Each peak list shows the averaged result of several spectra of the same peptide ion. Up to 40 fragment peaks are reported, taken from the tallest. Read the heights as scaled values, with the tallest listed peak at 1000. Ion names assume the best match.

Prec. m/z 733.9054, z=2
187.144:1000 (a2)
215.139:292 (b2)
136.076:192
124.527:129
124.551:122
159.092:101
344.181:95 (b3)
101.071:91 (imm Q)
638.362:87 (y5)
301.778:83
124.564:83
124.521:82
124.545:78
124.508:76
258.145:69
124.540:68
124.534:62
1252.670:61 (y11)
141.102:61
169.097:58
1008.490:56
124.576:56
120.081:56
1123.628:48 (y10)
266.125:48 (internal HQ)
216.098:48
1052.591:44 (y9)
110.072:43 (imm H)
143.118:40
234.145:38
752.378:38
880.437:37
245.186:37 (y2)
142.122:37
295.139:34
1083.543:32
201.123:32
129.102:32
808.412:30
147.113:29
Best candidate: TIEAGMILHQQLL, probability 0.90
PTMs: none | Monoisotopic mass: 1465.7963 Da | Explained intensity: 50% | Species: Escherichia coli

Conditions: Biological source: Escherichia coli. The technique used to fragment the peptides was HCD.